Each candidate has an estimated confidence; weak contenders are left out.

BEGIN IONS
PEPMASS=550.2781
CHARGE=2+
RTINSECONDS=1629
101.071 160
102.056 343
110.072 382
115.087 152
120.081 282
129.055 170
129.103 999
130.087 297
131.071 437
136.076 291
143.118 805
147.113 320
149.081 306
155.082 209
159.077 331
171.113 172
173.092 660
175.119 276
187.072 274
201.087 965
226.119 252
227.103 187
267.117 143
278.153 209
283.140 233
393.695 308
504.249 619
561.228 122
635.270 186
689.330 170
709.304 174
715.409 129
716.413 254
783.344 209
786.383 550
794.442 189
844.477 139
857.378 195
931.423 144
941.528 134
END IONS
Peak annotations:
- y1, 147.11
- y2, 278.15
- y4, 504.25
- y6, 689.33
- y7, 786.38
- y7²⁺, 393.70
- b2, 201.09
- y1-H2O, 129.10
- y1-NH3, 130.09
- a2, 173.09
- int PGQ, 283.14
- imm Q, 101.07
- imm E, 102.06
Candidate sequences:
1. AELPGQPEMK [0.99]
Mass error: +3.4 ppm
Bonds covered: 6 of 9
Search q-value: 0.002
Species: Homo sapiens
Order not fixed by the main ion series: A1-E2, G5-Q6, P7-E8

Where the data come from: Sample origin: Homo sapiens. Recorded for this sample: strain: Fujioka; material: cultured cells, crosslinked nuclear lysate; clinical group: acute myeloid leukemia; treatment: FOXC1 antibody pull-down; extract: RIME immunoprecipitate. Proteins were proteolysed with trypsin. For these measurements the instrument was Q Exactive and fragmentation was done by HCD.